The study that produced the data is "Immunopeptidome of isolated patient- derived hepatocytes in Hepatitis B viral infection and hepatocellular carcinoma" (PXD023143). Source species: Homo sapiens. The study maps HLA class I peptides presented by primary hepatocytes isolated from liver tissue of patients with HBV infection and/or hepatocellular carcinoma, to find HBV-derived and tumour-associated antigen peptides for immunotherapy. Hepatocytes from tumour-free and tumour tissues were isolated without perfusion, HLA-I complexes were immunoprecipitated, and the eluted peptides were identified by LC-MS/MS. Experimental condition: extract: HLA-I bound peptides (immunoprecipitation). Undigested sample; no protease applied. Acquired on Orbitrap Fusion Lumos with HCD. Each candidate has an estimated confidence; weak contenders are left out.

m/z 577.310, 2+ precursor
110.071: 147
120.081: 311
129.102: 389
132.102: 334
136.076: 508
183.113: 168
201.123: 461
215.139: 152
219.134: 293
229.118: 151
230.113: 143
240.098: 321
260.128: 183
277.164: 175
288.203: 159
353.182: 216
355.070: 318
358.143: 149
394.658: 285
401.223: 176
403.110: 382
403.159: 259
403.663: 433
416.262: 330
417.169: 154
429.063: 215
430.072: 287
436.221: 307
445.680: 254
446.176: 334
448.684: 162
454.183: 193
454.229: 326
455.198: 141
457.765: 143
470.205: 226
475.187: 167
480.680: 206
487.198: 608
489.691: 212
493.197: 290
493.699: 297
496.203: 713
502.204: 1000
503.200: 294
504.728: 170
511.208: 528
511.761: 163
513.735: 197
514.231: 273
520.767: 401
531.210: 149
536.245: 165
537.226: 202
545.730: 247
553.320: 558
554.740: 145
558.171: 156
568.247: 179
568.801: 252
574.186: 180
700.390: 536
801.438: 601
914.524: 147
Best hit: [Gln->pyro-Glu]-QQLTFHQRI, very high, 99%
Molecular formula: C52H80N16O14
Backbone bonds with an ion: 7 of 8
Protein: Zinc finger protein 30 homolog (ZFP30, Q9Y2G7)
Neutral mass: 1152.605 Da
Order not fixed by the main ion series: Q1-Q2
Peaks accounted for:
- 132.102: y1
- 288.203: y2
- 416.262: y3
- 553.320: y4
- 277.164: y4^2+
- 700.390: y5
- 801.438: y6
- 401.223: y6^2+
- 914.524: y7
- 457.765: y7^2+
- 240.098: b2
- 353.182: b3
- 454.229: b4
- 511.761: b8^2+
- 436.221: b4-18
- 568.801: p-17^2+
- 110.071: Imm-H
- 120.081: Imm-F